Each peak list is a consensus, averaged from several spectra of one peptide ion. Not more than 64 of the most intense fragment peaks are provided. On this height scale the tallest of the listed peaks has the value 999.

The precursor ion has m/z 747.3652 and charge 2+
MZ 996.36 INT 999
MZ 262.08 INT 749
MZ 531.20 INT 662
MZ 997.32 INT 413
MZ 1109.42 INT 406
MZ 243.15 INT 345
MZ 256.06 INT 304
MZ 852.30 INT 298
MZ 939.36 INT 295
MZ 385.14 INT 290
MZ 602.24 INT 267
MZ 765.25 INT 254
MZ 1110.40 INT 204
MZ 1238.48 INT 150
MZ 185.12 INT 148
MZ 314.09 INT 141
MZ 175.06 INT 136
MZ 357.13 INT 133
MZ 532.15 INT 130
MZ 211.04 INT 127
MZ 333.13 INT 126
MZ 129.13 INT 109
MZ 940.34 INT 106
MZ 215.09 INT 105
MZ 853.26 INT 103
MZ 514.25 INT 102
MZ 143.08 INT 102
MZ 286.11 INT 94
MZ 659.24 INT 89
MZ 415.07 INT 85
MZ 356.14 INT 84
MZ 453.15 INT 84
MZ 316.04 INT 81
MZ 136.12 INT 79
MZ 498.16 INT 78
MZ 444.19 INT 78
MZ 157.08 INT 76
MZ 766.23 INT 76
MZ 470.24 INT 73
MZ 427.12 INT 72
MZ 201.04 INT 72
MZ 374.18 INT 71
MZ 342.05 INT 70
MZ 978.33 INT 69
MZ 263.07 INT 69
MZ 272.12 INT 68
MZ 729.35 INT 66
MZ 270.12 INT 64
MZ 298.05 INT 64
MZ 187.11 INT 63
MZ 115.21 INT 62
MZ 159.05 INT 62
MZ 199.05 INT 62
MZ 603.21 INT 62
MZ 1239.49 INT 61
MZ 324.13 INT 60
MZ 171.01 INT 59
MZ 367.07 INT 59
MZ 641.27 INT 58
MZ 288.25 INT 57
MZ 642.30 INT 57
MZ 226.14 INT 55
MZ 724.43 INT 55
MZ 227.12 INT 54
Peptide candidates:
- AALELGSSYAPGDSR | 99%
Share of listed intensity explained: 70%; Protein match: Protein SGT1 homolog (SGT1, A0A3L6DPG1); Position in protein: 92-106
Assignments:
  136.12 imm Y
  143.08 b2
  157.08 y1-H2O
  175.06 y1
  256.06 b3
  262.08 y2
  357.13 a4
  367.07 b4-H2O
  374.18 y7-H2O++
  385.14 b4
  498.16 b5
  514.25 y5-NH3
  531.20 y5
  532.15 y5 iso1
  602.24 y6
  603.21 y6 iso1
  642.30 b7
  729.35 b8
  765.25 y7
  766.23 y7 iso1
  852.30 y8
  853.26 y8 iso1
  939.36 y9
  940.34 y9 iso1
  978.33 y10-H2O
  996.36 y10
  997.32 y10 iso1
  1109.42 y11
  1110.40 y11 iso1
  1238.48 y12
  1239.49 y12 iso1

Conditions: Species of origin: Zea mays. The peptide ions were fragmented by HCD. Fragment tolerance: 0.5 m/z.